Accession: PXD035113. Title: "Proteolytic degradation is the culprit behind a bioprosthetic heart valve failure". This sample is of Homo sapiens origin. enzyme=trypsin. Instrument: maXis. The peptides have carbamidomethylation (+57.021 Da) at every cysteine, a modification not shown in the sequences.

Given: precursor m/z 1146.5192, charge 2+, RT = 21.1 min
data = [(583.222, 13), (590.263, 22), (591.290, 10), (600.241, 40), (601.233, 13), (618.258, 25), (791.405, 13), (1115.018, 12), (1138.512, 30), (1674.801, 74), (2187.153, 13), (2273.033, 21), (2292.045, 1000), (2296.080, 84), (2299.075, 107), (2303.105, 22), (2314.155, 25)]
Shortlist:
1. QECSIPVCGQDQVTVAM(+15.99)TPR: weak, 60%
Measured neutral mass: 2291.024 Da
Ion assignments: 591.290 [y5]; 791.405 [y7]; 1674.801 [y15]; 618.258 [b5]; 600.241 [b5-H2O]; 601.233 [b5-NH3]; 590.263 [a5]; 2292.045 [parent]